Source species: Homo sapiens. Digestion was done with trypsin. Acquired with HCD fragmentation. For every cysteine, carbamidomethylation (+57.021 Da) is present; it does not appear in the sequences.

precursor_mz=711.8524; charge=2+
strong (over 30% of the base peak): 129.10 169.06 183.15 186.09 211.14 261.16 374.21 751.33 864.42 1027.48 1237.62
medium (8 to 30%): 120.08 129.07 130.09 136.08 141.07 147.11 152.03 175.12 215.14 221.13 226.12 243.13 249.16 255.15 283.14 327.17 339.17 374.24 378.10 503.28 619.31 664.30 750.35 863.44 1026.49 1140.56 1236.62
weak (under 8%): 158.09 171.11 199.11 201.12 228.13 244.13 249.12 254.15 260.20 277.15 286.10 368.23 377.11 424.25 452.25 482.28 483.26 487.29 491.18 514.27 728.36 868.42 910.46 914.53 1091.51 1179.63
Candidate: GQPLYLSCELN(deam)K
Match confidence: 99%
Modifications: deamidation on N11
Mass error: +2.9 ppm
Bonds covered: 7 of 11
Measured neutral mass: 1421.690 Da
Residues the ladder does not order: G1-Q2, C8-N11
Peak annotations:
* 129.10 = y1-H2O
* 130.09 = y1-NH3
* 136.08 = immonium Y
* 147.11 = y1
* 158.09 = a2
* 169.06 = b2-NH3
* 186.09 = b2
* 244.13 = y2-H2O
* 255.15 = a3
* 283.14 = b3
* 374.21 = int PLY
* 377.11 = int SCE
* 487.29 = int PLYL
* 619.31 = y10 2+
* 664.30 = y5
* 751.33 = y6
* 864.42 = y7
* 1027.48 = y8
* 1140.56 = y9
* 1237.62 = y10